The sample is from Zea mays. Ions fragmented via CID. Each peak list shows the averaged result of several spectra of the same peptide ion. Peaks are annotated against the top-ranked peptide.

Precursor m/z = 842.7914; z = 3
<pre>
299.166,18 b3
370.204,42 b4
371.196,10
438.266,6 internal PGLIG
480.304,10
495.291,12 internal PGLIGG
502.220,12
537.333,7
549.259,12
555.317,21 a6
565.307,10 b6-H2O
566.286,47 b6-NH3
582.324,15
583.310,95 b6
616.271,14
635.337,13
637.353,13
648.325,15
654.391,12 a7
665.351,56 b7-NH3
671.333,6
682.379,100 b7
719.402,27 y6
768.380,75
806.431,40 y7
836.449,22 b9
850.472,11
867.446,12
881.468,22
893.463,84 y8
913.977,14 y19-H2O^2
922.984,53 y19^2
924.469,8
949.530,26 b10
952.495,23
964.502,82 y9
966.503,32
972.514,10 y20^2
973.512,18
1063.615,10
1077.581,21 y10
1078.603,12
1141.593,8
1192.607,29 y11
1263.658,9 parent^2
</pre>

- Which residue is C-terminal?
  Lysine, symbol K.

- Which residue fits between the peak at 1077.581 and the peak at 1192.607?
  A residue mass of 115.027, that of aspartate (D), matches the observed gap of 115.026.

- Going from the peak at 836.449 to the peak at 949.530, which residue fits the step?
  A residue mass of 113.084, that of leucine or isoleucine (L/I), matches the observed gap of 113.081.

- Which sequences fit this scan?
  NALANVVPGLIGGSADLASSNMTLLK - very strong

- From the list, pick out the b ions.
  b3, b4, b6, b7, b9 and b10.